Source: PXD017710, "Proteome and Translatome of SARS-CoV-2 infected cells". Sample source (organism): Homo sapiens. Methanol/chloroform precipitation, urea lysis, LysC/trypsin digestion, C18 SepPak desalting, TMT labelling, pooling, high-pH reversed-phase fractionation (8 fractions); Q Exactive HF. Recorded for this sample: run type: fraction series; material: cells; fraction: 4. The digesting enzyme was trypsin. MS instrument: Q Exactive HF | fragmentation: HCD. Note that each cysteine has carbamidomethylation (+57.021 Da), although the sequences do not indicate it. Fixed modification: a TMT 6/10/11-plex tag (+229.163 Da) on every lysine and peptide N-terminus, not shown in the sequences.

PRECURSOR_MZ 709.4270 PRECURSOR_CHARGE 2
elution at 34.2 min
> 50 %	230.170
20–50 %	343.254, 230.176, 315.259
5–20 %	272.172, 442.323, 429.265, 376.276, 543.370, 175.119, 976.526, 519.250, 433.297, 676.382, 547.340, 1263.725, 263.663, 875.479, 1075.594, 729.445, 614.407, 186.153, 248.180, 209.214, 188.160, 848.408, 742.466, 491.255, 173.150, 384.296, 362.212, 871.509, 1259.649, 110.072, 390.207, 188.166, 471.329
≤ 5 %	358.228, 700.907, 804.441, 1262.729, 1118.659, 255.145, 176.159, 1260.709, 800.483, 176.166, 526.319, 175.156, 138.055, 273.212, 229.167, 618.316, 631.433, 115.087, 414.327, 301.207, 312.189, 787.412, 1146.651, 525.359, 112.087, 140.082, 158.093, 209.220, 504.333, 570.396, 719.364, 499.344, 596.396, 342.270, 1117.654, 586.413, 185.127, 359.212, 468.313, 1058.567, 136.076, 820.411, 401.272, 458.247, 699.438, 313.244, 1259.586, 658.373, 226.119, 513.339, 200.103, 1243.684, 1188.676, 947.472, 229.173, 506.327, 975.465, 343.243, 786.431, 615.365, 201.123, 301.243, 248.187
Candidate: IVTAQENGK
Probability correct: 0.99
Modified residues: only the fixed ones
Elemental formula: C56[13C]8H110N14[15N]2O19
Theoretical neutral mass: 1416.8342 Da
Error: +3.7 ppm
Backbone bonds with an ion: 8 of 8
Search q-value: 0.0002
Taxon: Homo sapiens
Measured neutral mass: 1416.839 Da
Order not fixed by the main ion series: none
Interpreted peaks: {"230.170": "cleaved tag", "343.254": "b1", "315.259": "a1", "442.323": "b2", "376.276": "y1", "543.370": "b3", "976.526": "y7", "433.297": "y2", "676.382": "y4", "547.340": "y3", "875.479": "y6", "1075.594": "y8", "614.407": "b4", "742.466": "b5", "871.509": "b6", "700.907": "p-NH3 2+", "804.441": "y5", "414.327": "a2", "787.412": "y5-NH3", "525.359": "b3-H2O", "596.396": "b4-H2O", "586.413": "a4", "1058.567": "y8-NH3", "658.373": "y4-H2O", "786.431": "y5-H2O"}